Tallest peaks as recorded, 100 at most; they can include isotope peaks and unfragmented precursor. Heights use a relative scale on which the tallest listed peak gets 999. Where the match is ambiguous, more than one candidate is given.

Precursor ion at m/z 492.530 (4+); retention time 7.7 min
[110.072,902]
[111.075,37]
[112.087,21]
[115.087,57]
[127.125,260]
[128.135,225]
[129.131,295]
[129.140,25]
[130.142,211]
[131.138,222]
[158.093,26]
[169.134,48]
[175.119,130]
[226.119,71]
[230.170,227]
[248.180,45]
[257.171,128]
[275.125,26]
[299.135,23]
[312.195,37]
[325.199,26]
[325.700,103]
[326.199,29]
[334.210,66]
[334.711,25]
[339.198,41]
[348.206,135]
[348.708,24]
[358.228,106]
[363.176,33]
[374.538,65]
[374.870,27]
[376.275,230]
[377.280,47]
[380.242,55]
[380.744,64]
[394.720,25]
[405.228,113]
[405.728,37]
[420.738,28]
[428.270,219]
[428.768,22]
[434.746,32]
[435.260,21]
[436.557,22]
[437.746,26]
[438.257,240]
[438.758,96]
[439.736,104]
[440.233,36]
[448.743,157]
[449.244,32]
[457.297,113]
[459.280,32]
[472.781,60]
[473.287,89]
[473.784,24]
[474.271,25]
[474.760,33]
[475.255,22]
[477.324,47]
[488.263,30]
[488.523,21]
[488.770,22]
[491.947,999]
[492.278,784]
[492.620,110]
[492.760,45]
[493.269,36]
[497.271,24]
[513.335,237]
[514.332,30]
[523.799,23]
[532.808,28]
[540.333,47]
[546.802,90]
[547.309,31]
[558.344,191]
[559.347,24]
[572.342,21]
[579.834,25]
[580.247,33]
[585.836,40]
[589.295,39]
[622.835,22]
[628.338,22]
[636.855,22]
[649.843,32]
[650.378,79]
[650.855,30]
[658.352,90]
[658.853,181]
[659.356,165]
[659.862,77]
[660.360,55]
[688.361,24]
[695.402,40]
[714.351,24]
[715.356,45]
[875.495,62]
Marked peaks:
* 376.28 = y1
* 513.34 = y2
* 257.17 = y2²⁺
* 325.70 = y3²⁺
* 875.50 = y5
* 438.26 = y5²⁺
* 579.83 = y8²⁺
* 636.86 = y9²⁺
* 358.23 = b1
* 457.30 = b2
* 558.34 = b3
* 695.40 = b4
* 348.21 = b4²⁺
* 405.23 = b5²⁺
* 448.74 = b6²⁺
* 497.27 = b7²⁺
* 546.80 = b8²⁺
* 628.34 = y9-NH3²⁺
* 540.33 = b3-H2O
* 339.20 = b4-H2O²⁺
* 439.74 = b6-H2O²⁺
* 488.26 = b7-H2O²⁺
* 226.12 = int PQ
* 275.13 = int HH
* 299.14 = int NSP
* 363.18 = int PQH
* 110.07 = H immonium
* 230.17 = whole tag
* 127.13 = reporter
* 128.14 = reporter
* 129.13 = reporter
* 129.14 = reporter
* 130.14 = reporter
* 131.14 = reporter
* 111.08 = H immonium iso1
* 326.20 = y3²⁺ iso1
* 348.71 = b4²⁺ iso1
* 377.28 = y1 iso1
* 405.73 = b5²⁺ iso1
* 438.76 = y5²⁺ iso1
* 440.23 = b6-H2O²⁺ iso1
* 449.24 = b6²⁺ iso1
* 547.31 = b8²⁺ iso1
* 559.35 = b3 iso1
Sequence: [TMT6plex]-QVTHNSPVPQHHK[TMT6plex] (99%)
Mods: a TMT 6/10/11-plex tag on the N-terminus and a TMT 6/10/11-plex tag on K13 | Formula: C81[13C]8H141N25[15N]2O23 | Calculated mass: 1966.0903 Da | Explained intensity: 54% | Backbone bonds with an ion: 11 of 12

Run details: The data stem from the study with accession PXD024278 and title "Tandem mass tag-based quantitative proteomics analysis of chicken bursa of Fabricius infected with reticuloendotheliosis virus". The analysed material came from Gallus gallus. Bursa ground in liquid nitrogen, TCA/acetone precipitation, SDS lysis, trypsin digestion, TMT labelling and pooling, high-pH reversed-phase fractionation into 6 fractions; nanoLC (EASY-nLC 1000) Q Exactive Plus DDA. Conditions of this sample: strain: specific-pathogen-free chicken; material: bursa of Fabricius; fraction: 8. Proteins were digested with trypsin. MS/MS on Q Exactive Plus, fragmentation by HCD.